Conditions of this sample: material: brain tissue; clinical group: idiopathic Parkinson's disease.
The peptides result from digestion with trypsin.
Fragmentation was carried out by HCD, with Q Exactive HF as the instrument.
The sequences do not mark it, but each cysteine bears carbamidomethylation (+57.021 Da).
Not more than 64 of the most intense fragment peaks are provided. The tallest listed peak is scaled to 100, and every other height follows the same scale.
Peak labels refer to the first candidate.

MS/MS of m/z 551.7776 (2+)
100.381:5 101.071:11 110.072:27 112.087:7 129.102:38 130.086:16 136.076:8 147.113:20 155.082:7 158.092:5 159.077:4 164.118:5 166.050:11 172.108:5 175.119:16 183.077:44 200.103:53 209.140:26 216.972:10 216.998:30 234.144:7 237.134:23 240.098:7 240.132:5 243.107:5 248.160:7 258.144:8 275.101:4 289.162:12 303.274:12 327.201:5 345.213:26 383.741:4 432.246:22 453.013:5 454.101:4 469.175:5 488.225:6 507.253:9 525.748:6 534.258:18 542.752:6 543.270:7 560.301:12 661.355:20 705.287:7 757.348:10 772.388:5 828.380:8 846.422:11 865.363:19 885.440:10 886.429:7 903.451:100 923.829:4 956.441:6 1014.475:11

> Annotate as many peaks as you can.
101.071,imm. Q
129.102,y(1)-H2O
130.086,y(1)-NH3
147.113,y(1)
172.108,a(2)
183.077,b(2)-NH3
200.103,b(2)
240.098,b(3)-NH3
243.107,int. QGG
248.160,y(2)
327.201,y(3)-H2O
345.213,y(3)
432.246,y(4)
507.253,y(10)-H2O 2+
543.270,p-NH3 2+
560.301,y(5)
661.355,y(6)
772.388,y(7)-NH3
846.422,y(8)
885.440,y(9)-H2O
886.429,y(9)-NH3
903.451,y(9)
956.441,b(10)
1014.475,y(10)-NH3

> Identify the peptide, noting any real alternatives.
AQGGQTQSPTK
ID confidence: 99%

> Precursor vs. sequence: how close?
m/z calculated: 551.7780. Resulting error: -0.7 ppm.